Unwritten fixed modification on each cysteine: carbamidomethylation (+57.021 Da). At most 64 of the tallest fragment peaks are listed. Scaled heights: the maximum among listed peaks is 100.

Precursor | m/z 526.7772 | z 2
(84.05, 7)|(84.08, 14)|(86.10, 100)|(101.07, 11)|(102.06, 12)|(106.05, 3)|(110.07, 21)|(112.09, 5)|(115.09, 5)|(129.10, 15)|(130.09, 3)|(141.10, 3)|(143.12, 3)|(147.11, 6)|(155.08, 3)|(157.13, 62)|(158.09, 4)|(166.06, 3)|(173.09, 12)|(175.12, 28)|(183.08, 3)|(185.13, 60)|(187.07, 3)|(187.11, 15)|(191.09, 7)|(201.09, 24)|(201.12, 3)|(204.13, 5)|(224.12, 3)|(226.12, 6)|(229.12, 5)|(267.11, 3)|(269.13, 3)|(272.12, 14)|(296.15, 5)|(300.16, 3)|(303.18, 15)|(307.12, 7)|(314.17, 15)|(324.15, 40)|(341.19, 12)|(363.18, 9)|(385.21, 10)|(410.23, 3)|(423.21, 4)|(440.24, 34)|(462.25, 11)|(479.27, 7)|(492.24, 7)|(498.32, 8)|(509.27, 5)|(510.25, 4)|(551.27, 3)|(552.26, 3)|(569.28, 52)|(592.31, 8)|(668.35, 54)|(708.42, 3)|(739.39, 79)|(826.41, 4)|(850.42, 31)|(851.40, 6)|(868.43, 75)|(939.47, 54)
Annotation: {"immonium E-H2O": 84.05, "immonium L/I": 86.10, "immonium Q": 101.07, "immonium E": 102.06, "immonium H": 110.07, "immonium R-NH3": 112.09, "a2": 157.13, "y1-NH3": 158.09, "internal-AE-CO": 173.09, "y1": 175.12, "internal-AE-H2O": 183.08, "b2": 185.13, "internal-AE": 201.09, "internal-VE-CO": 201.12, "internal-VE": 229.12, "internal-EH": 267.11, "internal-AEA": 272.12, "internal-EAV": 300.16, "y2": 303.18, "b3": 314.17, "b4": 385.21, "y3-NH3": 423.21, "y3": 440.24, "y4-H2O": 551.27, "y4-NH3": 552.26, "y4": 569.28, "y5": 668.35, "y6": 739.39, "y7-H2O": 850.42, "y7-NH3": 851.40, "y7": 868.43, "y8": 939.47}
Shortlist:
1) LAEAVEHQR (99%)
Chemical formula: C44H73N15O15 | Matched intensity: 78% | Backbone bonds with an ion: 8 of 8 | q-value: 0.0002 | Precursor neutral mass: 1051.540 Da | Stretches of unproven order: none

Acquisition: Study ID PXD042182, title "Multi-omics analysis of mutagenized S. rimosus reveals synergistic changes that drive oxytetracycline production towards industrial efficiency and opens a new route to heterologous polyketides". Organism(s): Streptomyces rimosus subsp. rimosus. Conditions of this sample: material: cells. Proteins were digested with trypsin. The mass spectrometer used for acquisition was Q Exactive HF. Charge deconvolution was applied to those fragments whose charge was readable.